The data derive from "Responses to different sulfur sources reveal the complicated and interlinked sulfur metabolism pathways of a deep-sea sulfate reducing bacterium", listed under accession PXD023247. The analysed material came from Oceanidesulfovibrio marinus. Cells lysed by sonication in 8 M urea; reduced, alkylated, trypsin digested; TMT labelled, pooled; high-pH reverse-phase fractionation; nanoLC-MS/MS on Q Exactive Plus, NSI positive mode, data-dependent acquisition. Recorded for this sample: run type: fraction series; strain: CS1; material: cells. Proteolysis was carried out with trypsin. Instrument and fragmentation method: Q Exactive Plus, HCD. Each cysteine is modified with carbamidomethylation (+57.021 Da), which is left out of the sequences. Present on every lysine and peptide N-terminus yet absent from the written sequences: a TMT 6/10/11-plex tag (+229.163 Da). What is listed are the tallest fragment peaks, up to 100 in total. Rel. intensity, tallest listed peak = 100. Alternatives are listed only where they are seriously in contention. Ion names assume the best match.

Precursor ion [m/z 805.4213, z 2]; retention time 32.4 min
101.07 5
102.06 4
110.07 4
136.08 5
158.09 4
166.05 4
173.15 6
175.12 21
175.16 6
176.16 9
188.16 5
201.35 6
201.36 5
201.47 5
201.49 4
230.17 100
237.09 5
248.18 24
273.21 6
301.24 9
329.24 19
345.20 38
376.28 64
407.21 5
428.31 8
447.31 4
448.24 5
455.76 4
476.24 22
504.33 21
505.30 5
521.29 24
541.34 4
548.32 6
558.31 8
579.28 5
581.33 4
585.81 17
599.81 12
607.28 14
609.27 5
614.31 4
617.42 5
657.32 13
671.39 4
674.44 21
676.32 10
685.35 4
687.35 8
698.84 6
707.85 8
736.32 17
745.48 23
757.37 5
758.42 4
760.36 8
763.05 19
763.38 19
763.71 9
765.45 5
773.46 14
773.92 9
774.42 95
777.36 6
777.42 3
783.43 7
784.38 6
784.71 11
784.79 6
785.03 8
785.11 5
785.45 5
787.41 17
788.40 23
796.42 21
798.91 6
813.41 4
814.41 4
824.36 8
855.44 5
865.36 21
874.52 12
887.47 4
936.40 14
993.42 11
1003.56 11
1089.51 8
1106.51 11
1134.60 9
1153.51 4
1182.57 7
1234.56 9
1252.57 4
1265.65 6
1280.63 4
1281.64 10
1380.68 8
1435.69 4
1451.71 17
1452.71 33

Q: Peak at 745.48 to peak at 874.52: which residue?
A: Difference 129.04, in line with glutamate (E) (residue mass 129.04).

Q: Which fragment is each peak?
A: 376.28 -> y1, 504.33 -> y2, 617.42 -> y3, 674.44 -> y4, 745.48 -> y5, 874.52 -> y6, 1003.56 -> y7, 1134.60 -> y8, 1265.65 -> y9, 345.20 -> b1, 476.24 -> b2, 607.28 -> b3, 736.32 -> b4, 865.36 -> b5, 936.40 -> b6, 993.42 -> b7, 1106.51 -> b8, 1234.56 -> b9, 448.24 -> a2, 579.28 -> a3, 796.42 -> p-H2O 2+, 101.07 -> Q immonium, 102.06 -> E immonium, 230.17 -> intact tag

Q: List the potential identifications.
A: DMMEEAGLQK [confident]

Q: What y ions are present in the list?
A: y1, y2, y3, y4, y5, y6, y7, y8 and y9.

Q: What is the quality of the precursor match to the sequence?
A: The calculated m/z equals 805.4201; accordingly, the error equals +1.5 ppm.

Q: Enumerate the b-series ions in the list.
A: b1, b2, b3, b4, b5, b6, b7, b8 and b9.

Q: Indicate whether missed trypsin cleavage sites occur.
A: Missed cleavages: none.